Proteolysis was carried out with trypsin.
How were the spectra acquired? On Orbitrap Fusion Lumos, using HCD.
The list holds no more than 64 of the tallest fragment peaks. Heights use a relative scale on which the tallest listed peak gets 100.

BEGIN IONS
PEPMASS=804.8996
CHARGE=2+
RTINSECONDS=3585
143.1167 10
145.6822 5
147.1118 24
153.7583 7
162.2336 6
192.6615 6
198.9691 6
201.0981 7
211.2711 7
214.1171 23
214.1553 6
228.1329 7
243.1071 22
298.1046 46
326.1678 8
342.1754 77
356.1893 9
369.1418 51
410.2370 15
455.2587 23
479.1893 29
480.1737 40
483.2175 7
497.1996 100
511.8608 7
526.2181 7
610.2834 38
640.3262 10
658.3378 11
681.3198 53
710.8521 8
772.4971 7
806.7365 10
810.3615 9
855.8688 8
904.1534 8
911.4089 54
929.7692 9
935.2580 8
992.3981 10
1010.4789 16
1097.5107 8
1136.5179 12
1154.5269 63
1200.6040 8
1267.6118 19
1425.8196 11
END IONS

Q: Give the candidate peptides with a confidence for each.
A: VNQIGSVTEAIQAC[Trioxidation]K
Match confidence: fairly confident

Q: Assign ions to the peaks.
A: y1 (147.11), b2 (214.12), internal NQ (243.11), y2 (298.10), b3 (342.18), internal NQI (356.19), y3 (369.14), b4 (455.26), y4-H2O (479.19), y4-NH3 (480.17), y4 (497.20), y5 (610.28), y6 (681.32), y7 (810.36), y8 (911.41), y9 (1010.48), y10 (1097.51), y11-H2O (1136.52), y11 (1154.53), y12 (1267.61)

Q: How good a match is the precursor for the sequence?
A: Against the calculated m/z of 804.8985, the error is +1.3 ppm.

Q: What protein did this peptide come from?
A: Gamma-enolase (ENO2, P09104), residues 344 to 358.

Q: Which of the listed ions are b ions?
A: b2, b3 and b4.

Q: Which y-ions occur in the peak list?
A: y1, y2, y3, y4, y5, y6, y7, y8, y9, y10, y11 and y12.